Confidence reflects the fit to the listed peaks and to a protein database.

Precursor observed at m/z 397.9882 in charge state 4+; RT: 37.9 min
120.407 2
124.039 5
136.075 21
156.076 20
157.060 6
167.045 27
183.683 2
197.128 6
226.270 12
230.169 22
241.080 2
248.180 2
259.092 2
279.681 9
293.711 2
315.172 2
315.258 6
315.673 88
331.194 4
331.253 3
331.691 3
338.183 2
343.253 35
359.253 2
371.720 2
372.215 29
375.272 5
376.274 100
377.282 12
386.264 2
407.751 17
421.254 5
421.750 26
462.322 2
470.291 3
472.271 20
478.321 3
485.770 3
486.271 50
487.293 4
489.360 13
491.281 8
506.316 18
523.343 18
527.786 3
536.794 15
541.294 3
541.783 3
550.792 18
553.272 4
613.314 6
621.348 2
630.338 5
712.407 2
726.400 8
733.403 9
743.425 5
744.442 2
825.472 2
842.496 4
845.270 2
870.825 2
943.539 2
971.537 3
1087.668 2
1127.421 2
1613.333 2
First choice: (tmt)-REDLVEEIK(tmt)
Confidence in the match: confident, 99%
Modifications: a TMT 6/10/11-plex tag on the N-terminus and a TMT 6/10/11-plex tag on K9
Theoretical neutral mass: 1587.9238 Da
Mass error: -0.0 ppm
Bonds covered: 6 of 8
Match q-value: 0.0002
Protein match: Histidine--tRNA ligase, cytoplasmic (HARS1, P12081)
Protein positions: 491-499
Taxon: Homo sapiens
Measured neutral mass: 1587.924 Da
Assignments:
tag ion: 230.169
EE-H2O internal: 241.080
EE internal: 259.092
b3^2: 315.673
y1-NH3: 359.253
b4^2: 372.215
y1: 376.274
b5^2: 421.750
b6^2: 486.271
y2: 489.360
b7-H2O^2: 541.783
b7^2: 550.792
b3-NH3: 613.314
b3: 630.338
b4-NH3: 726.400
b4: 743.425
b5-NH3: 825.472
b5: 842.496
a6: 943.539
b6: 971.537

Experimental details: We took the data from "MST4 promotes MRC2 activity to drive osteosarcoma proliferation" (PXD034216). The sample is from Homo sapiens. Proteins were digested with trypsin. Setup: Orbitrap Fusion, HCD.